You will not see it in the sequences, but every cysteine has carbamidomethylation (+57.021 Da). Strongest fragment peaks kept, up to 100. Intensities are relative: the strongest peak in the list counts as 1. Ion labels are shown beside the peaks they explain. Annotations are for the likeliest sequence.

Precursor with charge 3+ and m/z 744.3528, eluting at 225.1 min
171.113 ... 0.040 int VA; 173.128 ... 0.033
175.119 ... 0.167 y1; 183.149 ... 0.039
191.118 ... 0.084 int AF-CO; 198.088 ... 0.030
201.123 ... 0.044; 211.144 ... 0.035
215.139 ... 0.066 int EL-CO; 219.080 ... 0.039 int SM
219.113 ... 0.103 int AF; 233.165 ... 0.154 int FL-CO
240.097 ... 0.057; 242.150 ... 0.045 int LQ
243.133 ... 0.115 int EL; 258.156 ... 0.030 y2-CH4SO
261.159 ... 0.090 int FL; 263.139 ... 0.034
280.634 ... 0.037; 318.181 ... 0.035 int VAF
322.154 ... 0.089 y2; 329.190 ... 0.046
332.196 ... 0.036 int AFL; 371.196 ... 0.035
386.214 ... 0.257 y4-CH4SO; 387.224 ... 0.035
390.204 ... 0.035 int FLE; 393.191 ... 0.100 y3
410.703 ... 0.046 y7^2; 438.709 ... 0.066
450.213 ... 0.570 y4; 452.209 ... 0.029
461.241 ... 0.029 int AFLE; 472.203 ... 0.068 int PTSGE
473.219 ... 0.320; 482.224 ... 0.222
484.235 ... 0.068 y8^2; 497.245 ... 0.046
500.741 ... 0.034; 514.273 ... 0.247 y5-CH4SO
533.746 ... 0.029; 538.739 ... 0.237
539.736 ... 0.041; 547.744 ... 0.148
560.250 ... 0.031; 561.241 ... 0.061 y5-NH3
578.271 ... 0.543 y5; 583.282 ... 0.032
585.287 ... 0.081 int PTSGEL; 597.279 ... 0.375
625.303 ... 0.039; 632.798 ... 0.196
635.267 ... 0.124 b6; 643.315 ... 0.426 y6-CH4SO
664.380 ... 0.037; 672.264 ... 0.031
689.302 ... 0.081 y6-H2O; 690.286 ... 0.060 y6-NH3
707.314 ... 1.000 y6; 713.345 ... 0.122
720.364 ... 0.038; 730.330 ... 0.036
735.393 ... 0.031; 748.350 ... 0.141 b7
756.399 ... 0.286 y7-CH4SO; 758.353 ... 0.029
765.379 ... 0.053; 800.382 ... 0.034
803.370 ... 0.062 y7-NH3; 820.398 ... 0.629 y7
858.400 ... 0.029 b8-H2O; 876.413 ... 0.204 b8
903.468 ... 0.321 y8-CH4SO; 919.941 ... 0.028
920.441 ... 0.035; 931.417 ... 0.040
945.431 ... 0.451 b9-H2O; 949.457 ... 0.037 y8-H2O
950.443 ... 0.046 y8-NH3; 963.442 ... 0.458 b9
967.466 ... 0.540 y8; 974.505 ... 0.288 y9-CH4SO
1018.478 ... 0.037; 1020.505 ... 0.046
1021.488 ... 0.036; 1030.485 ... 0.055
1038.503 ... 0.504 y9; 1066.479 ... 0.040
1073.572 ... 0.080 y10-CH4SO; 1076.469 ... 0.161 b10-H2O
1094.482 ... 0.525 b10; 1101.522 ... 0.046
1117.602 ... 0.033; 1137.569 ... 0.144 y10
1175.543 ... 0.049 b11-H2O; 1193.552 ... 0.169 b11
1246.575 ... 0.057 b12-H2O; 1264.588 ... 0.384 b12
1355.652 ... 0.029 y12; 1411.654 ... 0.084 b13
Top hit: YPTSGELQSMVAFLEQGAM[+15.9949]R - 0.60 or PYTSGELQSMVAFLEQGAM[+15.9949]R - 0.35
The order of two neighbouring residues is in doubt.
Measured neutral mass: 2230.037 Da

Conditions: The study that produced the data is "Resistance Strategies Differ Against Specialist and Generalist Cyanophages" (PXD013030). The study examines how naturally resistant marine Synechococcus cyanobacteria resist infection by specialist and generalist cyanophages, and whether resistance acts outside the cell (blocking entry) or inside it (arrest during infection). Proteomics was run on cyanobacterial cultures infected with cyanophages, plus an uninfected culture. Experimental condition: organism: Synechococcus; treatment: cyanophage infection. The protein sample was treated with trypsin for digestion. Fragmentation: HCD; instrument: Q Exactive.